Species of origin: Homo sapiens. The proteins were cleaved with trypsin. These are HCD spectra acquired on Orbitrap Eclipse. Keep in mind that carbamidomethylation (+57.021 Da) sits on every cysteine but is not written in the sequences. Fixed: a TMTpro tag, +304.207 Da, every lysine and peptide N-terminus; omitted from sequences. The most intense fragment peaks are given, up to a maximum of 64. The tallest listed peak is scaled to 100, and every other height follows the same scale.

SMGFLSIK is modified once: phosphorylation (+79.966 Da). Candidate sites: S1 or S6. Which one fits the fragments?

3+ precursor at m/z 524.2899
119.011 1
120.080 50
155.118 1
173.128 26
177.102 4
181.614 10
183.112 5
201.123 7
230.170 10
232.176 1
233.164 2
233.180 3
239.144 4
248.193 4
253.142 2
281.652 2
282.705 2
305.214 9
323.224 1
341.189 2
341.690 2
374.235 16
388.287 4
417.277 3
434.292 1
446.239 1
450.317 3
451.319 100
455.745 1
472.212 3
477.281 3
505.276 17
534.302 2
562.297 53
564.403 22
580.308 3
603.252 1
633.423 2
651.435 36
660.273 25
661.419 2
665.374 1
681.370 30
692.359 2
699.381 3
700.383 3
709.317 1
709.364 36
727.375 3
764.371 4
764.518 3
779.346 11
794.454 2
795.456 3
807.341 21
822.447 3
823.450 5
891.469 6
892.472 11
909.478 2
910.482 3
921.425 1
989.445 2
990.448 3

The position is S1, as in S[+79.9663]MGFLSIK. With the modification on S1 there is a fit to y3 at 651.435, b3 at 660.273 and b4 at 807.341; with it on S6 there is not.

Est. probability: 99%
Identified fragments:
451.319	y1 +K
564.403	y2 +I
282.705	y2^2
651.435	y3 +S
764.518	y4 +L
472.212	b1 +S[+79.9663]
603.252	b2 +M
660.273	b3 +G
807.341	b4 +F
434.292	y1-NH3
633.423	y3-H2O
505.276	b2-H3PO4
562.297	b3-H3PO4
709.364	b4-H3PO4
822.447	b5-H3PO4
909.478	b6-H3PO4
989.445	b6-H2O
779.346	a4
173.128	int(LS-CO)
183.112	int(LS-H2O)
201.123	int(LS)
120.080	F immonium
305.214	tag ion